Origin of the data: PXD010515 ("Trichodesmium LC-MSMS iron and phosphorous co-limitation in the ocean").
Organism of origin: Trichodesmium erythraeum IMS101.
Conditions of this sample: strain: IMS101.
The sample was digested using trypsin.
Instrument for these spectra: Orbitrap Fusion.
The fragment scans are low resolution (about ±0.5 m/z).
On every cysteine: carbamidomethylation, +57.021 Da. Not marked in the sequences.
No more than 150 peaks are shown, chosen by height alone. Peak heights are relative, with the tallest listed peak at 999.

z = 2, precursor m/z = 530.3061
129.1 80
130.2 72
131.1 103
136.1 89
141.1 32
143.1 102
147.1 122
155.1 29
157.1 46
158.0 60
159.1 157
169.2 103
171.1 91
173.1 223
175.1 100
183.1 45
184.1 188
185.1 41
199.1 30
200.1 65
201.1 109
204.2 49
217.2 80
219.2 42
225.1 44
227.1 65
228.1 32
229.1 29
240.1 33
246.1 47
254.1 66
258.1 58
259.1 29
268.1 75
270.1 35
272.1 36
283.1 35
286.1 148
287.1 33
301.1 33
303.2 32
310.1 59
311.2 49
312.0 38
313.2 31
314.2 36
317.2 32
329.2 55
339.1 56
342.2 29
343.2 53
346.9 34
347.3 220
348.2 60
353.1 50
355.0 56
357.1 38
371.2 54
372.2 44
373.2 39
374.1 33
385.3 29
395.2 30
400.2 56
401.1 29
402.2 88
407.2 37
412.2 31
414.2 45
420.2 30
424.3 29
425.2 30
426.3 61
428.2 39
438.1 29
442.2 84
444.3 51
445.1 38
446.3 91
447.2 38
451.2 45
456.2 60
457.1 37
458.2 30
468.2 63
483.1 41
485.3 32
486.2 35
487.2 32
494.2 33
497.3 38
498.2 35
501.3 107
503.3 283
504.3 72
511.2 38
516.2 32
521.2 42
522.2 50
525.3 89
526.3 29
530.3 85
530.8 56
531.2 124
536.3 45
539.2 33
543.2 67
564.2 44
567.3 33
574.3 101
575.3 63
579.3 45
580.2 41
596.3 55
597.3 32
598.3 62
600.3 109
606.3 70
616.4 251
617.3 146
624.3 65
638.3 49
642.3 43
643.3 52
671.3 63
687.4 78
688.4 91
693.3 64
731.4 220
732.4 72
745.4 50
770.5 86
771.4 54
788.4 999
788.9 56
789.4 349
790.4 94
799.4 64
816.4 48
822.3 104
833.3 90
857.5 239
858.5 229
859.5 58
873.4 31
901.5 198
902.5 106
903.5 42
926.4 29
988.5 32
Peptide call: ASLGDLGVTVK
How sure: 99%
Mods: none; Chemical formula: C46H82N12O16; Precursor error: +0.4 ppm; Intensity explained: 30%; Bonds covered: 9 of 10; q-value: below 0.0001
Peaks accounted for: y1 147.1; y2 246.1; y3 347.3; y4 446.3; y5 503.3; y6 616.4; y7 731.4; y8 788.4; y9 901.5; b2 159.1; b3 272.1; b5 444.3; y4-H2O 428.2; y5-H2O 485.3; y8-H2O 770.5; b2-H2O 141.1; b3-H2O 254.1; b6-H2O 539.2; b7-H2O 596.3; a2 131.1; y4 isotope 447.2; y5 isotope 504.3; y7 isotope 732.4; y9 isotope 902.5